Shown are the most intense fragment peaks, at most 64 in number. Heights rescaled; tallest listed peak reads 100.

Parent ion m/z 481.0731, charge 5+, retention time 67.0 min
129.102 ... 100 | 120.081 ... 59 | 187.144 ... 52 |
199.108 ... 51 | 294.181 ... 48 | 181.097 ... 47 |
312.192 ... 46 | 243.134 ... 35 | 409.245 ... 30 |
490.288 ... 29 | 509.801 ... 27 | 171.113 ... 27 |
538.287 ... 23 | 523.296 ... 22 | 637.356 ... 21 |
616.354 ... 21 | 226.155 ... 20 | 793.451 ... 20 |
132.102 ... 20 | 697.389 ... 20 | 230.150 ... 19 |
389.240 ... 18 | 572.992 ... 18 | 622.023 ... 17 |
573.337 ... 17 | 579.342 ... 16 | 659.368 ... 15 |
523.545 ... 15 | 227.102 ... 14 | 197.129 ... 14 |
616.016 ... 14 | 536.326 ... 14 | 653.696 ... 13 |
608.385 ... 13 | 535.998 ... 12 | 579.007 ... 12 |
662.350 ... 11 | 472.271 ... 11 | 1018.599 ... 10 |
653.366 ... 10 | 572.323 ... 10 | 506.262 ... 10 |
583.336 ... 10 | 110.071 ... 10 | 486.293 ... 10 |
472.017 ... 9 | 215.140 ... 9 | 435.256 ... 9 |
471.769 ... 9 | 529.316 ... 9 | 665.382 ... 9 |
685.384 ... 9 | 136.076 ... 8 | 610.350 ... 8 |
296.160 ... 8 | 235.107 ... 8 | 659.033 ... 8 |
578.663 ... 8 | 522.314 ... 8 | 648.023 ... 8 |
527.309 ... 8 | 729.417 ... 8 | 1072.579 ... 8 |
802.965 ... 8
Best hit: PTIPEEEAKKLFPKGVFTKEL
Match confidence: very strong
Lower-ranked matches: none in contention
PTMs: none
Calculated monoisotopic mass: 2400.3304 Da
Error: -0.6 ppm
Intensity explained: 62%
Backbone bonds with an ion: 13 of 20
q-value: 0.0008
Protein match: Peroxiredoxin-6 (PRDX6, P30041)
Location: 191-211
Protein's organism: Homo sapiens
Interpreted peaks: 120.081 imm(F), 187.144 int TI-28, 199.108 b2, 294.181 b3-18, 181.097 b2-18, 312.192 b3, 243.134 y2-18, 409.245 b4, 490.288 y4, 509.801 y9(2+), 171.113 a2, 538.287 b5, 637.356 y5, 226.155 int PK, 793.451 y7, 132.102 y1, 697.389 y18(3+), 230.150 int TK, 389.240 y3, 622.023 y16(3+), 579.342 y15(3+)+i, 227.102 int PE, 197.129 int TI-18, 535.998 y14(3+), 579.007 y15(3+), 1018.599 y9, 506.262 int FTKE, 583.336 y10(2+), 215.140 int TI, 529.316 int PKGVF

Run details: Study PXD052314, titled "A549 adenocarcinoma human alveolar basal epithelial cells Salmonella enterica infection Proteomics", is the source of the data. The study's record names Escherichia coli and Homo sapiens. Sample conditions: strain: A549; material: cells. There was no protease digestion in this experiment. Data were collected with HCD fragmentation on Orbitrap Exploris 480.